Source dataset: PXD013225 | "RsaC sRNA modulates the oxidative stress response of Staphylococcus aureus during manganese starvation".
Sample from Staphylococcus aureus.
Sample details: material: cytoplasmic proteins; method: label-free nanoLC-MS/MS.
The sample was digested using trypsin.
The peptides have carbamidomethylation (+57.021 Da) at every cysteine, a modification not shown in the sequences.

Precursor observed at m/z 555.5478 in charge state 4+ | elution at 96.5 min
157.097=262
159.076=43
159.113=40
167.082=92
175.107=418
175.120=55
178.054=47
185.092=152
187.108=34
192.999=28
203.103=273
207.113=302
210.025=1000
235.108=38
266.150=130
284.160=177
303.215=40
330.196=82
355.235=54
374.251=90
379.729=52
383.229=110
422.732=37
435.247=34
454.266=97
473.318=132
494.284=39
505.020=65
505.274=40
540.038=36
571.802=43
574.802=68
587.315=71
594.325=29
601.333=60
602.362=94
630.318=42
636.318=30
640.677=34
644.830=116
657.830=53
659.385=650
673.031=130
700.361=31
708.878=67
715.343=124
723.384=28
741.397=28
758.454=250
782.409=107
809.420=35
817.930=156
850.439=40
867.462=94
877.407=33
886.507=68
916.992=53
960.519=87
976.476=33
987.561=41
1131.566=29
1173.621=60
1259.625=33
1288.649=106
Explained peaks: 175.12 (y1 +R), 303.22 (y2 +K), 374.25 (y3 +A), 473.32 (y4 +V), 602.36 (y5 +E), 659.39 (y6 +G), 330.20 (y6 2+), 758.45 (y7 +V), 379.73 (y7 2+), 886.51 (y8 +Q), 987.56 (y9 +T), 494.28 (y9 2+), 1173.62 (y11 +GE), 587.32 (y11 2+), 1288.65 (y12 +N[+0.9840]), 644.83 (y12 2+), 708.88 (y13 2+ +K), 782.41 (y14 2+ +F), 817.93 (y15 2+ +A), 867.46 (y16 2+ +V), 916.99 (y17 2+ +V), 960.52 (y18 2+ +S), 640.68 (y18 3+), 673.03 (y19 3+ +P), 505.02 (y19 4+), 203.10 (b2 +TT), 809.42 (b16 2+), 435.25 (y8-NH3 2+), 636.32 (y12-NH3 2+), 700.36 (y13-NH3 2+), 185.09 (b2-H2O), 175.11 (a2), 157.10 (int. VG), 159.11 (int. SV-CO), 187.11 (int. SV), 266.15 (int. PSV-H2O), 284.16 (int. PSV), 383.23 (int. PSVV), 454.27 (int. PSVVA), 601.33 (int. PSVVAF), 505.27 (y19 4+ isotope)
Candidate: TTPSVVAFKN[+0.9840]GETQVGEVAKR (firm)
Precursor mass error: +1.2 ppm
Intensity explained: 67%
Backbone bonds with an ion: 18 of 20
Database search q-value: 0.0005
Protein: Chaperone protein DnaK (dnaK, P45554)
Taxon: Staphylococcus aureus
Neutral mass: 2218.162 Da